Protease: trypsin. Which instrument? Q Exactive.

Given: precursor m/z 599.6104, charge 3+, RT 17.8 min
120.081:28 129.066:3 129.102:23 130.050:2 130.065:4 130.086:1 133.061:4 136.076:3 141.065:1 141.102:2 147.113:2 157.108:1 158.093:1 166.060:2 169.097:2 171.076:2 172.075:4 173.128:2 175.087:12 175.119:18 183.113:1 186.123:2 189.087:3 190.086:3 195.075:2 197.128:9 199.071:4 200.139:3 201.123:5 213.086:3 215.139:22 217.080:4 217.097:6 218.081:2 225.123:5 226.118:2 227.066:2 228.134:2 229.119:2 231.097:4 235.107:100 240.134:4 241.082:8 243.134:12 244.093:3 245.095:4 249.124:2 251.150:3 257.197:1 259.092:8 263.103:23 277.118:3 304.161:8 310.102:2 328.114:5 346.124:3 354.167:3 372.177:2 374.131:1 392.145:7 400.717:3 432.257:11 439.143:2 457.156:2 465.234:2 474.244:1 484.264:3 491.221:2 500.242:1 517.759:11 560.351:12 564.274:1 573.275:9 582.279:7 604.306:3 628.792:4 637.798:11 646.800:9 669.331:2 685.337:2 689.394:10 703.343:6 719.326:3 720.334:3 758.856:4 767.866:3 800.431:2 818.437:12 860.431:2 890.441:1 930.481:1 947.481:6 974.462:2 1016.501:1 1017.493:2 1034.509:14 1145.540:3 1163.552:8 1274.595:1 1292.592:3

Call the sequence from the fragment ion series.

Precursor m/z 599.6104 at 3+ works out to 1795.809 Da neutral mass.

y ladder, starting at 19.018 for water plus a proton, read from the C-terminus:
y1 175.119: +156.101 = R
y2 304.161: +129.042 = E
y3 432.257: +128.096 = K
y4 560.351: +128.094 = K
y5 689.394: +129.043 = E
y6 818.437: +129.043 = E
y7 947.481: +129.044 = E
y8 1034.509: +87.028 = S
y9 1163.552: +129.043 = E
y10 1292.592: +129.040 = E
Between the last y ion and the whole peptide (MH+): 504.22 = a gap (residues unknown)

b ions read from the N-terminal end; the starting point is a proton (1.007):
b2 263.103: +262.096 = a gap that could be D + F, or M + M
b3 392.145: +129.042 = E

Across the two ladders, b 392.145 to the complement of y 1292.592: 113.09 = L/I

Partial sequence: <262.096>ELEESEEEKKER. L = Leu or Ile.

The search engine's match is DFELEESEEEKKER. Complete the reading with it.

The gap of 262.096 is DF, calculated 262.095.
The whole peptide comes to 1795.811 Da, against 1795.809 measured.

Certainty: 99%
Ions assigned:
120.081,Imm-F
157.108,y1-H2O
158.093,y1-NH3
175.119,y1
189.087,ES-CO internal
199.071,ES-H2O internal
215.139,EL-CO internal
217.080,ES internal
225.123,EL-H2O internal
231.097,EE-CO internal
235.107,a2
241.082,EE-H2O internal
243.134,EL internal
245.095,b2-H2O
249.124,FE-CO internal
257.197,KK internal
259.092,EE internal
263.103,b2
277.118,FE internal
304.161,y2
328.114,EES-H2O internal
346.124,EES internal
354.167,ELE-H2O internal
372.177,ELE internal
374.131,b3-H2O
392.145,b3
400.717,y6-H2O++
432.257,y3
465.234,y7-H2O++
474.244,y7++
517.759,y8++
560.351,y4
573.275,y9-H2O++
582.279,y9++
637.798,y10-H2O++
646.800,y10++
689.394,y5
703.343,y11++
758.856,y12-H2O++
767.866,y12++
800.431,y6-H2O
818.437,y6
947.481,y7
1016.501,y8-H2O
1017.493,y8-NH3
1034.509,y8
1145.540,y9-H2O
1163.552,y9
1274.595,y10-H2O
1292.592,y10